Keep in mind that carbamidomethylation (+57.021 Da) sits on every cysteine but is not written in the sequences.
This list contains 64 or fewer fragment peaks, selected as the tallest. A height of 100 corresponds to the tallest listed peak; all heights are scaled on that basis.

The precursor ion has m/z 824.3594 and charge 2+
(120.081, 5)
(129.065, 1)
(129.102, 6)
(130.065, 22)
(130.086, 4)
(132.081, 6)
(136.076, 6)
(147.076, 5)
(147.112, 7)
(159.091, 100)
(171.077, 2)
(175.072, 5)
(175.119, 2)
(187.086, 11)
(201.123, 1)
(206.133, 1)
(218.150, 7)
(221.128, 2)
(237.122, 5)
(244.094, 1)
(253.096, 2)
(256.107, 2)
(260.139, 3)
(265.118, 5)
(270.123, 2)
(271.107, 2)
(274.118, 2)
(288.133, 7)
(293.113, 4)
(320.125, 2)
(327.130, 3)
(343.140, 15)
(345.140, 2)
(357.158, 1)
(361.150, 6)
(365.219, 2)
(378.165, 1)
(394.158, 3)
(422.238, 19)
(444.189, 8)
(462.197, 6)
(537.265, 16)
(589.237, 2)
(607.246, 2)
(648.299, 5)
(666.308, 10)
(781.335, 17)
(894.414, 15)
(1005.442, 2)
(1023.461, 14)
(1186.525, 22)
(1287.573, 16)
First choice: SSWTYELDEN[Deamidated]GFAK, probability 99%
Modified residues: deamidation on N10
Molecular formula: C74H102N16O27
Theoretical neutral mass: 1646.7100 Da
Bonds covered: 12 of 13
Protein: Formate dehydrogenase-O major subunit (fdoG, P32176)
Species: Escherichia coli
Order not shown by the fragments: none
Identified fragments: immonium F (120.081); y1-H2O+ (129.102); y1-NH3+ (130.086); immonium Y (136.076); a2+ (147.076); y1+ (147.112); immonium W (159.091); b2+ (175.072); y2-NH3+ (201.123); y2+ (218.150); int(TY-CO) (237.122); int(SW-H2O) (256.107); int(WT-CO) (260.139); int(TY) (265.118); int(WT-H2O) (270.123); int(SW) (274.118); int(WT) (288.133); int(YE) (293.113); int(N[Deamidated]GF) (320.125); b3-H2O+ (343.140); b3+ (361.150); y3+ (365.219); int(TYE) (394.158); y4+ (422.238); b4-H2O+ (444.189); b4+ (462.197); y5+ (537.265); b5-H2O+ (607.246); y6-H2O+ (648.299); y6+ (666.308); y7+ (781.335); y8+ (894.414); y9-H2O+ (1005.442); y9+ (1023.461); y10+ (1186.525); y11+ (1287.573)

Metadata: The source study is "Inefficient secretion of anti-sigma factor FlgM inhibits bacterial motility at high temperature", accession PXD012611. Derived from Escherichia coli. The sample: run type: fraction series; material: cells; pool: peptides of all growth temperatures (37°C and 42°C); extract: high pH reversed-phase peptide fraction. Protease for the digest: trypsin. Instrument used: Q Exactive.